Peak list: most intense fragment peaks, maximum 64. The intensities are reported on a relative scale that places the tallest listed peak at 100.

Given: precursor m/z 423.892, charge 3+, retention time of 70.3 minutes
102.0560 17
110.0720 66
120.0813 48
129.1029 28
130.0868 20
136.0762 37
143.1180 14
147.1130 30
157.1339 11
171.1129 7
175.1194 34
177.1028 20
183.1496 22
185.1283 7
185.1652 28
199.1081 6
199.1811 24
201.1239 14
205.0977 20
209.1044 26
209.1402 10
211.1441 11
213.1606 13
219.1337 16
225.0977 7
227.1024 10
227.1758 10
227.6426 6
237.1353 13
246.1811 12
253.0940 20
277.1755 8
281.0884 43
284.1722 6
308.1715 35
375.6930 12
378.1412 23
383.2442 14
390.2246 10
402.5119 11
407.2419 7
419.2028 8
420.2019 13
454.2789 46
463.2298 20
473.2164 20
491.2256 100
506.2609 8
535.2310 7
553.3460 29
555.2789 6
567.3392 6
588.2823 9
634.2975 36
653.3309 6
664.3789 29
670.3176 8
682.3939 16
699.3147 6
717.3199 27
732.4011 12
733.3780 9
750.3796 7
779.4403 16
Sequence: [Formyl]-DHPLPEVAHVK
How sure: good
Other possibilities: none
Molecular formula: C57H88N16O17 | Calculated mass: 1268.6513 Da | Explained intensity: 64% | From protein: Cytochrome c oxidase subunit 4 isoform 1, mitochondrial (COX4I1, P13073) | Residues: 43-53 | Taxon: Homo sapiens | Stretches of unproven order: D1-H2
Ions assigned:
- y1, 147.1130
- y2, 246.1811
- y3, 383.2442
- y4, 454.2789
- y4(2+), 227.6426
- y5, 553.3460
- y5(2+), 277.1755
- y6, 682.3939
- y7, 779.4403
- y7(2+), 390.2246
- b2, 281.0884
- b3, 378.1412
- b4, 491.2256
- b5, 588.2823
- b6, 717.3199
- y1-H2O, 129.1029
- y1-NH3, 130.0868
- y6-H2O, 664.3789
- b4-H2O, 473.2164
- b6-H2O, 699.3147
- a2, 253.0940
- a4, 463.2298
- int(VA-CO), 143.1180
- int(VA), 171.1129
- int(PL-CO), 183.1496
- int(PE-CO), 199.1081
- int(AH), 209.1044
- int(HV-CO), 209.1402
- int(PL), 211.1441
- int(PE), 227.1024
- int(HV), 237.1353
- int(VAH), 308.1715
- int(VAHV), 407.2419
- immonium E, 102.0560
- immonium H, 110.0720

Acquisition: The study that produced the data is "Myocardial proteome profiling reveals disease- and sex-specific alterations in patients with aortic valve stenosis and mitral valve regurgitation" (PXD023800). Species of origin: Homo sapiens. Left ventricular myocardial biopsies from patients with aortic valve stenosis, mitral valve regurgitation and healthy donor hearts were profiled by label-free proteomics to find disease- and sex-specific protein changes. Individual samples were measured on an Orbitrap Fusion, and a pooled reference peptide mix from all groups was measured on a Q Exactive HF-X. The sample: run type: pooled QC; method: Q Exactive HF-X, label-free data-dependent acquisition, unfractionated. Digestion enzyme: trypsin. Which fragmentation method? HCD.